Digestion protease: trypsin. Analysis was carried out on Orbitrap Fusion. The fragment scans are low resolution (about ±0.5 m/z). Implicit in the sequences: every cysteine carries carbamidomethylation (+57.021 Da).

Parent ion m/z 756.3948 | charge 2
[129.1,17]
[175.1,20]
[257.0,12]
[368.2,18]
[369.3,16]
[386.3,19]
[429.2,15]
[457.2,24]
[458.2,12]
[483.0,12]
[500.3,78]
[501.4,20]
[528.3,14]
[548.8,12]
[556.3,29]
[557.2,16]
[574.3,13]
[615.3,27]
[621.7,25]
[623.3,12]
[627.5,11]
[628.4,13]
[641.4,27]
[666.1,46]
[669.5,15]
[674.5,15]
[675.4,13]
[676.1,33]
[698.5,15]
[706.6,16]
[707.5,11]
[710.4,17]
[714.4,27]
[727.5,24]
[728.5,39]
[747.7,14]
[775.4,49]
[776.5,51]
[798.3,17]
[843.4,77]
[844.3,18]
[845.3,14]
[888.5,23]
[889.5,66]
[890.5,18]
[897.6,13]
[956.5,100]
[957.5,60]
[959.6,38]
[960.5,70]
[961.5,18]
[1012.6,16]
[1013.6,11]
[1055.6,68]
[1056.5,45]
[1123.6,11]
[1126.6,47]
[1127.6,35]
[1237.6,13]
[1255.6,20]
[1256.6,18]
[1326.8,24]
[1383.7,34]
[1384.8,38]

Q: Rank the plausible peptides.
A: KGAEAVIEVDNPNR - near certain

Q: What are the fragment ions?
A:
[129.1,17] [unassigned]
[175.1,20] [y1+]
[257.0,12] [b3+]
[368.2,18] [b4-H2O+ or y3-H2O+]
[369.3,16] [unassigned]
[386.3,19] [y3+ or b4+]
[429.2,15] [a5+]
[457.2,24] [b5+]
[458.2,12] [unassigned]
[483.0,12] [unassigned]
[500.3,78] [y4+]
[501.4,20] [y4+ M+1]
[528.3,14] [a6+ or y9++]
[548.8,12] [unassigned]
[556.3,29] [b6+]
[557.2,16] [unassigned]
[574.3,13] [unassigned]
[615.3,27] [y5+]
[621.7,25] [unassigned]
[623.3,12] [unassigned]
[627.5,11] [unassigned]
[628.4,13] [y11++]
[641.4,27] [a7+]
[666.1,46] [unassigned]
[669.5,15] [b13++ or b7+]
[674.5,15] [unassigned]
[675.4,13] [unassigned]
[676.1,33] [unassigned]
[698.5,15] [unassigned]
[706.6,16] [unassigned]
[707.5,11] [unassigned]
[710.4,17] [unassigned]
[714.4,27] [y6+]
[727.5,24] [unassigned]
[728.5,39] [unassigned]
[747.7,14] [unassigned]
[775.4,49] [unassigned]
[776.5,51] [unassigned]
[798.3,17] [b8+]
[843.4,77] [y7+]
[844.3,18] [y7+ M+1]
[845.3,14] [unassigned]
[888.5,23] [unassigned]
[889.5,66] [unassigned]
[890.5,18] [unassigned]
[897.6,13] [b9+]
[956.5,100] [y8+]
[957.5,60] [y8+ M+1]
[959.6,38] [unassigned]
[960.5,70] [unassigned]
[961.5,18] [unassigned]
[1012.6,16] [b10+]
[1013.6,11] [b10+ M+1]
[1055.6,68] [y9+]
[1056.5,45] [y9+ M+1]
[1123.6,11] [unassigned]
[1126.6,47] [y10+]
[1127.6,35] [y10+ M+1]
[1237.6,13] [y11-H2O+]
[1255.6,20] [y11+]
[1256.6,18] [y11+ M+1]
[1326.8,24] [y12+]
[1383.7,34] [y13+]
[1384.8,38] [unassigned]

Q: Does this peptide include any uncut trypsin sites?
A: 1: after K1.

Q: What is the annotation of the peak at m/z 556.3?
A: For m/z 556.3, the assignment is b6+: the first 6 residues (KGAEAV), charge 1+.

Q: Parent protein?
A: 28 kDa heat/acid-stable phosphoprotein-like protein (MUSE7, Q9FNM0), residues 66 to 79.